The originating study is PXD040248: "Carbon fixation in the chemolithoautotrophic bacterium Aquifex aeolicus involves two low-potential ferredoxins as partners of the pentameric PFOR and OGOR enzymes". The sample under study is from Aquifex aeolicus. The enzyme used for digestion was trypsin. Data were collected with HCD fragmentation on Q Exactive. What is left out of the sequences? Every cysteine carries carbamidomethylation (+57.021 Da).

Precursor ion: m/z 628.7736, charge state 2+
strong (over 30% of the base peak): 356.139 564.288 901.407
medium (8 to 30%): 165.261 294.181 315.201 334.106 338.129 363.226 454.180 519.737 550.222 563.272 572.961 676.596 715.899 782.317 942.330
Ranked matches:
  MSHPEEACPAK [probable]
Modifications: only the fixed ones
Monoisotopic mass: 1255.5325 Da
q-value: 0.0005
Source protein: Alkyl hydroperoxide reductase C (ahpC1, O66779)
Protein's organism: Aquifex aeolicus
Peak annotations: 315.201 -> y3, 338.129 -> b3-H2O, 356.139 -> b3, 519.737 -> y9 2+, 782.317 -> b7, 901.407 -> y8, 942.330 -> b8